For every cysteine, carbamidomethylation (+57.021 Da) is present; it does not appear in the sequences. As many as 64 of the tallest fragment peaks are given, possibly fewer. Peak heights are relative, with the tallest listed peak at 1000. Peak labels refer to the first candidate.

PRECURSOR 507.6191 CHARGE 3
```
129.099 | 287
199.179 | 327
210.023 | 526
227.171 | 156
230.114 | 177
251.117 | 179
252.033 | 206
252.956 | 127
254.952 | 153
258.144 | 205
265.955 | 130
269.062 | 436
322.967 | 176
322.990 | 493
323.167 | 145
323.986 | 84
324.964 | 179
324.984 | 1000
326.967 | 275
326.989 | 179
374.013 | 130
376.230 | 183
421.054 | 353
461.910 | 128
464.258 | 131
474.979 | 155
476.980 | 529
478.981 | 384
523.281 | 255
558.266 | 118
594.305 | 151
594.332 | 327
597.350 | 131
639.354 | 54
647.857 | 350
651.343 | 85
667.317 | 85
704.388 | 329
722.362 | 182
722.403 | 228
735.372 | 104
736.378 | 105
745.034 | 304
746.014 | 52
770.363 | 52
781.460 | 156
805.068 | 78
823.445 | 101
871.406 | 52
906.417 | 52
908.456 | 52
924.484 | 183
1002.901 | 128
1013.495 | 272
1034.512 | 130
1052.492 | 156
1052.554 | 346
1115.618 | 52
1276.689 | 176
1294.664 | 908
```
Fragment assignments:
- a2, 199.179
- b2, 227.171
- y2-NH3, 258.144
- b8++, 464.258
- y4, 523.281
- y5, 594.332
- y11++, 647.857
- y12++, 704.388
- b7-H2O, 781.460
- y7, 823.445
- y8, 924.484
- y9-H2O, 1034.512
- y9, 1052.554
- y11-H2O, 1276.689
- y11, 1294.664
Ranked matches:
  IINKQTTQAFTQK	0.99
Modified residues: none | Theoretical neutral mass: 1519.8358 Da | Explained intensity: 31% | Bonds covered: 7 of 12 | Order not fixed by the main ion series: N3-K4, T7-Q8, F10-K13

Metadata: Proteins were proteolysed with trypsin.